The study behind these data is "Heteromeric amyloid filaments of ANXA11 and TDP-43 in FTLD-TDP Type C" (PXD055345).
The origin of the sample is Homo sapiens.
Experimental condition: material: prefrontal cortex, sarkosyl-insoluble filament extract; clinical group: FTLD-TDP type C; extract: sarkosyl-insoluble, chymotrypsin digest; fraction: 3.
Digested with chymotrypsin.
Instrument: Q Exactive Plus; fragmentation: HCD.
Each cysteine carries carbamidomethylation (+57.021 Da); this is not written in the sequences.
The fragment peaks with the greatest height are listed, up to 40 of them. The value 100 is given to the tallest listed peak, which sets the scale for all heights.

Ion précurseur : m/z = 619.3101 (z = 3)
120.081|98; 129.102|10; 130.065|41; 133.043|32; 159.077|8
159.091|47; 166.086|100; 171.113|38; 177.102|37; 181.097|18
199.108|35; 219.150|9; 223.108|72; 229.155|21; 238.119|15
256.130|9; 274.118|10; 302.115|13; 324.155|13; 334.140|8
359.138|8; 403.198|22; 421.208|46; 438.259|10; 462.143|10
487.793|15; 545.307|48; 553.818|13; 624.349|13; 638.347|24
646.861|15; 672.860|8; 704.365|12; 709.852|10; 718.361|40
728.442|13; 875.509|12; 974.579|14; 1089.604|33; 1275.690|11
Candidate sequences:
1) TKRTIQFVDWCPTGF [0.99]
Mods: only the fixed ones
Chemical formula: C85H126N22O23S
Calculated monoisotopic mass: 1854.9087 Da
Bond coverage: 9 of 14
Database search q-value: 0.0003
Observed mass: 1854.908 Da
Residues the ladder does not order: T1-Q6
Assigned peaks:
* 166.086 = y1+
* 223.108 = y2+
* 324.155 = y3+
* 421.208 = y4+
* 728.442 = b6+
* 875.509 = b7+
* 438.259 = b7++
* 974.579 = b8+
* 487.793 = b8++
* 1089.604 = b9+
* 545.307 = b9++
* 1275.690 = b10+
* 638.347 = b10++
* 718.361 = b11++
* 403.198 = y4-H2O+
* 709.852 = b11-NH3++
* 159.077 = int. TG
* 171.113 = int. PT-CO
* 181.097 = int. PT-H2O
* 199.108 = int. PT
* 238.119 = int. PTG-H2O
* 256.130 = int. PTG
* 274.118 = int. DW-CO
* 302.115 = int. DW
* 359.138 = int. CPT
* 462.143 = int. DWC
* 120.081 = imm. F
* 133.043 = imm. C(cam)
* 159.091 = imm. W